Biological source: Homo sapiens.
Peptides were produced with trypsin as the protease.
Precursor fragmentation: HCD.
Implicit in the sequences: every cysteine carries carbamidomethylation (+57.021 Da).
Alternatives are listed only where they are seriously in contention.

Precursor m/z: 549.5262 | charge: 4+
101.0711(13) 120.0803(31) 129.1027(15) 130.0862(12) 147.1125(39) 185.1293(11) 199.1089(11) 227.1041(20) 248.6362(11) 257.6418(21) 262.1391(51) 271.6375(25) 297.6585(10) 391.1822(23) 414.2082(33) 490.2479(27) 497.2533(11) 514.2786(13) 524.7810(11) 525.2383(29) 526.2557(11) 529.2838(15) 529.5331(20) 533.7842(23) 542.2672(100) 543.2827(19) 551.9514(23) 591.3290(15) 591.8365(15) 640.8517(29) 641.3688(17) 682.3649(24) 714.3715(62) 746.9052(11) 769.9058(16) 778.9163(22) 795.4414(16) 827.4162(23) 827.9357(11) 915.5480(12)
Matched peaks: 101.0711 -> a1+, 120.0803 -> imm F, 129.1027 -> y1-H2O+, 130.0862 -> y1-NH3+, 147.1125 -> y1+, 199.1089 -> internal PE-CO, 227.1041 -> internal PE, 262.1391 -> y2+, 271.6375 -> b4++, 391.1822 -> y3+, 414.2082 -> b3+, 490.2479 -> y4+, 525.2383 -> b4-NH3+, 542.2672 -> b4+, 551.9514 -> y13+++, 640.8517 -> y10++, 714.3715 -> y11++, 827.4162 -> y13++
Call: QREQPEM[Oxidation]VFRQFLVEDK (near certain, 99%)
Formula: C96H151N27O30S
Theoretical neutral mass: 2194.0841 Da
Precursor error: -3.8 ppm
Share of listed intensity explained: 63%
Protein: Protein transport protein Sec24D (SEC24D, O94855)
Protein positions: 992-1008
Protein's organism: Homo sapiens
Measured neutral mass: 2194.076 Da